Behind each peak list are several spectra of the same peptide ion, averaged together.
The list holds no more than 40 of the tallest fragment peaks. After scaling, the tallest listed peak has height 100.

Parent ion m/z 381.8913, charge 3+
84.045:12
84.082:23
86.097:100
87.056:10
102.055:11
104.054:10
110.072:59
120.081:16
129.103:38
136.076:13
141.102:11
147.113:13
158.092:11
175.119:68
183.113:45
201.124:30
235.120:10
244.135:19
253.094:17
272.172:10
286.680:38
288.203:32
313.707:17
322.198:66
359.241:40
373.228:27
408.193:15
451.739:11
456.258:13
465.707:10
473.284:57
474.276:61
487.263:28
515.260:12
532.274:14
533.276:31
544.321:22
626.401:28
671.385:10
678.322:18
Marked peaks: 84.082 is imm K-NH3 | 86.097 is imm L/I | 87.056 is imm N | 158.092 is y1-NH3 | 175.119 is y1 | 288.203 is y2 | 359.241 is y3 | 456.258 is y4-NH3 | 473.284 is y4 | 487.263 is b4 | 544.321 is y5 | 671.385 is b6
Peptide call: SRKDLANAIR
ID confidence: 0.99
Formula: C47H86N18O15
Intensity explained: 39%
Protein: Transketolase 2 (tktB, P33570)
Order not fixed by the main ion series: S1-D4

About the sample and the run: Species sampled: Escherichia coli. Fragmentation used: HCD.